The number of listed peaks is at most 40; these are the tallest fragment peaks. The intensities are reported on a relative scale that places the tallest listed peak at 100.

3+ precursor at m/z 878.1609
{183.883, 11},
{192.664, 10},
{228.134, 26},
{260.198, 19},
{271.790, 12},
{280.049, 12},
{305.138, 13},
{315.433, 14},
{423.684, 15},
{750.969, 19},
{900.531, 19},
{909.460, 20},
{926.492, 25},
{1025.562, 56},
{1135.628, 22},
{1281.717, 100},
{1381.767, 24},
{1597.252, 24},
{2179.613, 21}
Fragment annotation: 228.134 = b4²⁺ | 260.198 = y2 | 900.531 = y8 | 909.460 = b9-NH3 | 926.492 = b9 | 1025.562 = b10 | 1281.717 = y11
Potential peptides:
1. (cam)-KPATLETGAVVQVPFHVLEGEIIK	30%

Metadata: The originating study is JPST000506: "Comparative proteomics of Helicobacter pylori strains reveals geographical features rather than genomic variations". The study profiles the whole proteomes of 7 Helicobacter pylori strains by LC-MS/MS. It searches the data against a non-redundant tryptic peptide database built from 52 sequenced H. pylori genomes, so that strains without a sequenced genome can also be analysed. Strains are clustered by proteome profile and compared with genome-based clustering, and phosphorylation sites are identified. Bacterial cell lysates digested with trypsin, with phosphopeptide analysis; LC-MS/MS on Q Exactive and TripleTOF 5600 instruments. Experimental condition: organism: Helicobacter pylori. Digestion of the proteins employed trypsin.